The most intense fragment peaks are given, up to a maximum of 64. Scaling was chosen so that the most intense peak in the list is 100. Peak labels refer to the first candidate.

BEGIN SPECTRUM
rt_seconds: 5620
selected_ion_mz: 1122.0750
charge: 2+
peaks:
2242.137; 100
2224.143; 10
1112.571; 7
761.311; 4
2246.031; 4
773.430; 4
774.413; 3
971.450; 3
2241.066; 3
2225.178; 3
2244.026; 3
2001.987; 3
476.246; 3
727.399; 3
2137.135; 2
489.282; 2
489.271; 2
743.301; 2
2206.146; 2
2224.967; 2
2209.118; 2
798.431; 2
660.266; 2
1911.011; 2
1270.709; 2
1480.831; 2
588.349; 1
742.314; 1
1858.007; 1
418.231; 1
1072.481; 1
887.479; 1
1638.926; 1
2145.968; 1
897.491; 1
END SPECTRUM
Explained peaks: 476.246 = y4 | 727.399 = b7 | 798.431 = b8 | 897.491 = b9 | 2001.987 = y18
Peptide call: LQSIDGIAVDDWQQVVDSVR - fairly confident, 90%
Modified residues: none; Elemental formula: C97H155N27O34; Monoisotopic mass: 2242.1230 Da; Bonds covered: 5 of 19; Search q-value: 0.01

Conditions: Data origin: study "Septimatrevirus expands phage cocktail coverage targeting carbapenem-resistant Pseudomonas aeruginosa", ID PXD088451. Proteins extracted in SDT buffer at 95°C, FASP digestion with trypsin, peptides extracted with formic acid/acetonitrile into PEG-preloaded vials; nanoLC (RSLC, 2-column, 108 min) DDA on timsTOF HT. Digested with trypsin. Acquisition was done on timsTOF HT.